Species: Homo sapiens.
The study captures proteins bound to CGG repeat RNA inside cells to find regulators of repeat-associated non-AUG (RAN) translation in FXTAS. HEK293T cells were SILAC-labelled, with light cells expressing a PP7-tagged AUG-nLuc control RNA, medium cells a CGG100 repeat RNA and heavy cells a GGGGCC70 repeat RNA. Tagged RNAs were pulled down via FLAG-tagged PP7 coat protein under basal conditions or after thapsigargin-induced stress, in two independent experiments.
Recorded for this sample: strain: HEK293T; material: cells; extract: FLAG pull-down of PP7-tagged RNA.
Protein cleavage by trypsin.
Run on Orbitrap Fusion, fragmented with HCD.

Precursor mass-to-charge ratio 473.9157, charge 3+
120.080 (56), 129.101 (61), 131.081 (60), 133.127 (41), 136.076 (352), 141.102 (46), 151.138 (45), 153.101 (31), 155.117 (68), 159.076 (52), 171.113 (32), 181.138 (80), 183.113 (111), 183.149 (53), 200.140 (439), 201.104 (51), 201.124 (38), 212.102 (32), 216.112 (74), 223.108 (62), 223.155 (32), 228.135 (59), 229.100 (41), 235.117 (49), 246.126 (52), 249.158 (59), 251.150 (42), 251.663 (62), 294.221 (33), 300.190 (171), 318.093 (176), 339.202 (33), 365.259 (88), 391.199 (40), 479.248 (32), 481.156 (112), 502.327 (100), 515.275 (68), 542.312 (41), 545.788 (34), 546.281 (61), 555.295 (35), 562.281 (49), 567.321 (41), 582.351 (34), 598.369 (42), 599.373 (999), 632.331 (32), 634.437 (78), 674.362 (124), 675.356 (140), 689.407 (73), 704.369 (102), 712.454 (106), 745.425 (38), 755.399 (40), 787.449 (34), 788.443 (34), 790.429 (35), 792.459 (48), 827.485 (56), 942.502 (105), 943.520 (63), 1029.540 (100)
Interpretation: NLYSDDIPHALR[Label:13C(6)] (0.99)
Modifications: a heavy SILAC label on R12
Formula: C56[13C]6H96N18O20
Monoisotopic mass: 1418.7250 Da
Precursor mass error: +0.2 ppm
Cleavages seen: 10 of 11
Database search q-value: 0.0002
Taxon: Homo sapiens
Observed mass: 1418.725 Da
Order not shown by the fragments: N1-L2
Ion assignments: 181.138 = y1; 294.221 = y2; 365.259 = y3; 502.327 = y4; 251.663 = y4²⁺; 599.373 = y5; 300.190 = y5²⁺; 712.454 = y6; 827.485 = y7; 942.502 = y8; 1029.540 = y9; 515.275 = y9²⁺; 228.135 = b2; 391.199 = b3; 582.351 = y5-NH3; 200.140 = a2; 235.117 = int. PH; 318.093 = int. SDD; 481.156 = int. YSDD; 136.076 = Imm-Y